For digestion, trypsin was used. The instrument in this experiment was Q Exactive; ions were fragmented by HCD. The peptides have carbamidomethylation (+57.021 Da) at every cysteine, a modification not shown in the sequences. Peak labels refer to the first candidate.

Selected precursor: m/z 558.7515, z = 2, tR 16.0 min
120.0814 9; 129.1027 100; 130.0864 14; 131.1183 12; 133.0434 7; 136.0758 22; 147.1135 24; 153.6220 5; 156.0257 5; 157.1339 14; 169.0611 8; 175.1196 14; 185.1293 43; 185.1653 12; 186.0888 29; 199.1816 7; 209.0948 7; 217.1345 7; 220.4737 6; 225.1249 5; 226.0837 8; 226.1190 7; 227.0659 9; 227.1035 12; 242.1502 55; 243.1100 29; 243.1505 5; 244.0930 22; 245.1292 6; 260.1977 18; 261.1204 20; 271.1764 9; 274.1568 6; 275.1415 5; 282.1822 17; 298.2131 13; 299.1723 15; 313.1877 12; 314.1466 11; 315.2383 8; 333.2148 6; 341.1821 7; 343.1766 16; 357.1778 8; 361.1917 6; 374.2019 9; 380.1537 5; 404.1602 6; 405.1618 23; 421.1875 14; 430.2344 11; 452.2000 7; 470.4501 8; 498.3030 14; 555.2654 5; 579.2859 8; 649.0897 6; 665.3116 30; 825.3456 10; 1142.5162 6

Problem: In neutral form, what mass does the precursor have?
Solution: 1115.488 Da [(m/z − 1.00728) × 2].

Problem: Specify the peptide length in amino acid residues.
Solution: 8 residues in total.

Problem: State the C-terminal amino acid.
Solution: Residue: lysine (K).

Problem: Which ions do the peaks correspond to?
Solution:
147.1135: y1+
421.1875: y3+
665.3116: y5+
825.3456: y6+
452.2000: b3+
129.1027: y1-H2O+
130.0864: y1-NH3+
404.1602: y3-NH3+
274.1568: b2-H2O+
275.1415: b2-NH3+
120.0814: Imm-F
133.0434: Imm-C(cam)
136.0758: Imm-Y

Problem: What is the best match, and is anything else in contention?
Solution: KYCPFCNK
Conf.: 95%

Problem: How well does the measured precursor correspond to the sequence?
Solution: The calculated m/z comes out at 558.7519, for an error of -0.7 ppm.